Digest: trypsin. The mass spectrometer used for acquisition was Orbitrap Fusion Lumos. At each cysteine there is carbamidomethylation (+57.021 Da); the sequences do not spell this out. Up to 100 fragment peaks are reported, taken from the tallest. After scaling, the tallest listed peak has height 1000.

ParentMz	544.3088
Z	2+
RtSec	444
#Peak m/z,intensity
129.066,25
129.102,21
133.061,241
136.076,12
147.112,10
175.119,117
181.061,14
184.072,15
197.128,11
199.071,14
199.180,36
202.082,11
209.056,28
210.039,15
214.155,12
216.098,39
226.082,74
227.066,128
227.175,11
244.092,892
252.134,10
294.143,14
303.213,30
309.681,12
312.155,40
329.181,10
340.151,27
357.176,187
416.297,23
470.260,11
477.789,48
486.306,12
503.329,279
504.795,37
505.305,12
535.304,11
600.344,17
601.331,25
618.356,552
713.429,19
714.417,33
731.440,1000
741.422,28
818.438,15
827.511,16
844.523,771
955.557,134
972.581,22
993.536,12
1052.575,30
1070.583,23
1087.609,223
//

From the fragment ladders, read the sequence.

Precursor: m/z 544.3088; charge: 2+; neutral mass: 1086.603 Da.

y ions, from the C-terminus, starting at water plus a proton (19.018):
y1 175.119: +156.101 = R
y2 303.213: +128.094 = K
y3 416.297: +113.084 = L/I
y4 503.329: +87.032 = S
y5 618.356: +115.027 = D
y6 731.440: +113.084 = L/I
y7 844.523: +113.083 = L/I
y8 972.581: +128.058 = Q
Subtract the last y ion from the whole peptide (MH+): 115.03 = D

b fragments, read from the N-terminus, starting with one proton (1.007):
b2 244.092: +243.085 = a gap (could be D + Q, or E + N, or G + W, in either order)
b3 357.176: +113.084 = L/I
b4 470.260: +113.084 = L/I

The peptide that matches is DQIIDSLKR, with a calculated mass of 1086.603 Da. Note that the steps do not separate L from I.

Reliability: 0.99
Explained peaks:
ion	m/z
y1	175.12
y2	303.21
y3	416.30
y4	503.33
y5	618.36
y5^2+	309.68
y6	731.44
y7	844.52
y8	972.58
b2	244.09
b3	357.18
b4	470.26
y4-NH3	486.31
y5-H2O	600.34
y5-NH3	601.33
y6-H2O	713.43
y6-NH3	714.42
y8-NH3	955.56
y8-H2O^2+	477.79
b2-H2O	226.08
b2-NH3	227.07
b3-NH3	340.15
a2	216.10
a3	329.18
precursor-H2O^2+	535.30
precursor	1087.61
internal-II-CO	199.18
internal-II	227.18